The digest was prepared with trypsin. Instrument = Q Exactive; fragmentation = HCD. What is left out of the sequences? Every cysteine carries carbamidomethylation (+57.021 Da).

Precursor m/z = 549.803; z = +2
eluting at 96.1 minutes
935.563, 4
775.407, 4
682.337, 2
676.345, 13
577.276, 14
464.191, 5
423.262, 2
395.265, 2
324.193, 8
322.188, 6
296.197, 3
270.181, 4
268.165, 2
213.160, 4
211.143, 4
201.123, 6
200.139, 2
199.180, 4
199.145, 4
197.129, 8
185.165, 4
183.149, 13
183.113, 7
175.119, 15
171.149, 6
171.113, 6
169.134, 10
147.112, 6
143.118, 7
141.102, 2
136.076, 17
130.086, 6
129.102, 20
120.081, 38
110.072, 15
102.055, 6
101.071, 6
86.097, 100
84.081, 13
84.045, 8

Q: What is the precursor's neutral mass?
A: Take the m/z, subtract 1.00728, multiply what remains by 2, and you get 1097.591 Da.

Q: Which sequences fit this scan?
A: (-17.03)-QLVVVLCER
P(correct): 99%

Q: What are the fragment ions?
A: 84.05 (a1), 86.10 (imm. L/I), 101.07 (imm. Q), 102.06 (imm. E), 171.15 (int(VV-CO)), 175.12 (y1), 185.17 (int(LV-CO)), 197.13 (a2), 199.15 (int(VV)), 213.16 (int(LV)), 296.20 (a3), 324.19 (b3), 395.27 (a4), 423.26 (b4), 464.19 (y3), 577.28 (y4), 676.35 (y5), 775.41 (y6)